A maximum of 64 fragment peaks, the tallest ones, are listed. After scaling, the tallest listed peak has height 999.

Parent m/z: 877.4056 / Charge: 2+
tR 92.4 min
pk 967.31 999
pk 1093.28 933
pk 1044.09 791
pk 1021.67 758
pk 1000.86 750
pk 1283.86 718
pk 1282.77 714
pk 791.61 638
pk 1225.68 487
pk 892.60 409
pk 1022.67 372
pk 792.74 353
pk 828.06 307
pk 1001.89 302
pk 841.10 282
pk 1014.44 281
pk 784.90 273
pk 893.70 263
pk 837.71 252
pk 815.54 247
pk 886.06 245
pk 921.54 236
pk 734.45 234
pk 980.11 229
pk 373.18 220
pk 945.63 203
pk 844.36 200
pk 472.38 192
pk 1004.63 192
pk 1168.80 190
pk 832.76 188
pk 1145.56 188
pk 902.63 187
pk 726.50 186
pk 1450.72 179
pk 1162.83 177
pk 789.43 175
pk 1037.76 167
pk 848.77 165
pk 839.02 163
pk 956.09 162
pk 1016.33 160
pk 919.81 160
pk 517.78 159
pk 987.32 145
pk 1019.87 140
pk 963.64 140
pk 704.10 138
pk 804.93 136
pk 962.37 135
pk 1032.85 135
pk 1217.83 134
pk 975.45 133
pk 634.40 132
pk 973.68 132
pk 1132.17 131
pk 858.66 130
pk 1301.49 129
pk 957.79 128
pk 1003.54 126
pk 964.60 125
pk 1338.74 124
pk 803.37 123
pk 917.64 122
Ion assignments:
  734.45 y6
  791.61 y7
  892.60 y8
  1021.67 y9
  1168.80 y10
  1225.68 y11
  1282.77 y12
  373.18 b4
  472.38 b5
  963.64 b10
  1450.72 b15
  1004.63 y9-NH3
  792.74 y7 M+1
  893.70 y8 M+1
  1022.67 y9 M+1
  1283.86 y12 M+1
Leading candidate: DAADVGGFETGSMVLER, 0.99
Modified residues: none; Monoisotopic mass: 1752.7989 Da; Error: -1.3 ppm; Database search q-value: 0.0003; From protein: DNA repair and recombination protein RadA (radA, Q48328); Measured neutral mass: 1752.797 Da; Residues whose order the peaks leave open: D1-D4, S12-L15, E16-R17

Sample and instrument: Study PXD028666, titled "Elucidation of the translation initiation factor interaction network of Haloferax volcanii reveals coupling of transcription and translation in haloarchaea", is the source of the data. Species of origin: Haloferax volcanii. The sample: material: cytoplasmic extract, nickel affinity eluate; extract: His6-tag co-affinity isolation, tryptic digest. Enzymatic digestion was performed using trypsin. Fragmentation by CID; spectra measured on LTQ Orbitrap Velos. Fragment m/z values are accurate only to about 0.5.